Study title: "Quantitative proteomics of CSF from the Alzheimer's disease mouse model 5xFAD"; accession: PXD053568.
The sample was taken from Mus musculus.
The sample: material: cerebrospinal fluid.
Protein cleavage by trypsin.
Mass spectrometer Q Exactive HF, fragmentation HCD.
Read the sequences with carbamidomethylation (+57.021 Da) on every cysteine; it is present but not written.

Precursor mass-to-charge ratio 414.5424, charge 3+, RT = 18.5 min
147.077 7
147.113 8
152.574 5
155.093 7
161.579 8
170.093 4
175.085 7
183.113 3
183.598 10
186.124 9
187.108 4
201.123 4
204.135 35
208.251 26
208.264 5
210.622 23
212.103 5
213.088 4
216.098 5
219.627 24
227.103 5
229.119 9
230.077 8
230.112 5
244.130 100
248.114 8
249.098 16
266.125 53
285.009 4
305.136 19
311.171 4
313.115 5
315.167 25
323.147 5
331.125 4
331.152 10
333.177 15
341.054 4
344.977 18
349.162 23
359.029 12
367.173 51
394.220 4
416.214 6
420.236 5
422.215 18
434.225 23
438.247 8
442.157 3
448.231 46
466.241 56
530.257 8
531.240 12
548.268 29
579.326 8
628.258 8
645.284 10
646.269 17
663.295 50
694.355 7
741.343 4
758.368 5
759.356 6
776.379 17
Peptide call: HQTVLDNTEGK
Confidence in the match: near certain
Mods: none
Mass error: +0.5 ppm
Bonds covered: 9 of 10
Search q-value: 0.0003
Assignments:
* 147.113 = y1
* 175.085 = b3-18^2
* 183.113 = internal TV-18
* 186.124 = y2-18
* 187.108 = y2-17
* 201.123 = internal TV
* 204.135 = y2
* 212.103 = internal QT-18
* 216.098 = internal NT
* 229.119 = internal LD
* 230.077 = internal DN
* 230.112 = internal QT
* 248.114 = b2-18
* 249.098 = b2-17
* 266.125 = b2
* 313.115 = internal DNT-18
* 315.167 = y3-18
* 323.147 = y6-18^2
* 331.125 = internal DNT
* 333.177 = y3
* 349.162 = b3-18
* 367.173 = b3
* 416.214 = y4-18
* 434.225 = y4
* 438.247 = a4
* 448.231 = b4-18
* 466.241 = b4
* 530.257 = y5-18
* 531.240 = y5-17
* 548.268 = y5
* 579.326 = b5
* 645.284 = y6-18
* 646.269 = y6-17
* 663.295 = y6
* 694.355 = b6
* 758.368 = y7-18
* 759.356 = y7-17
* 776.379 = y7